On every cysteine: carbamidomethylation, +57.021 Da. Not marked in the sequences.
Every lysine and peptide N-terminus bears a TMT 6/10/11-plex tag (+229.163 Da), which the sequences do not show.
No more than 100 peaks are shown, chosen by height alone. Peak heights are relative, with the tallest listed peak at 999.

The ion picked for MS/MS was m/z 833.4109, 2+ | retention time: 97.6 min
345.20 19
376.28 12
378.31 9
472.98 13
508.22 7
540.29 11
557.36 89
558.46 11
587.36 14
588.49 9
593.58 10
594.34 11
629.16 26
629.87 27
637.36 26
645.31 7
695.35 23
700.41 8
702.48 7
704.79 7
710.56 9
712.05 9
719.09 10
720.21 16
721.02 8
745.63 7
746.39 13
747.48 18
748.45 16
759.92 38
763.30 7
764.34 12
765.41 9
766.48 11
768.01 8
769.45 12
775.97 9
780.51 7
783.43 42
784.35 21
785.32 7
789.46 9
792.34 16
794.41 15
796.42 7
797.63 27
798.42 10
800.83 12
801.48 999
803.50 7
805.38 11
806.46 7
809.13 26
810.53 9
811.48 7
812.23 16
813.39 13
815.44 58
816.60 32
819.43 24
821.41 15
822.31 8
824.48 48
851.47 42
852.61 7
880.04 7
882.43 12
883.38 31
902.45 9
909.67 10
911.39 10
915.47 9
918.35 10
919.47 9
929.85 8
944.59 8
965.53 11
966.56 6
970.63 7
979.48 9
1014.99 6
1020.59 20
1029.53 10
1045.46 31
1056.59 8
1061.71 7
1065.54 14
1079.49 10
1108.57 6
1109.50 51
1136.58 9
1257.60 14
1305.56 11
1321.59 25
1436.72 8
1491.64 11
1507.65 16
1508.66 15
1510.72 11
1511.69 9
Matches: {"DYEM(ox)VPEPVWR": 0.90}
Molecular formula: C73[13C]4H113N16[15N]O22S | Mass error: +0.1 ppm | Cleavages seen: 5 of 10 | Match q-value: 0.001 | Protein's organism: Homo sapiens | Observed mass: 1664.807 Da
Annotation:
557.36 y4
558.46 y4 M+1
637.36 b3
783.43 y6
784.35 b4
785.32 b4 M+1
824.48 prec-18^2
883.38 b5
1109.50 b7
1321.59 y10

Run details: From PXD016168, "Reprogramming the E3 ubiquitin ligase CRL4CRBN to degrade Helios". The sample comes from Homo sapiens. Peptides were generated by digestion with trypsin. Mass spectrometer: Orbitrap Fusion Lumos. Fragmentation method: CID. The fragment scans are low resolution (about ±0.5 m/z).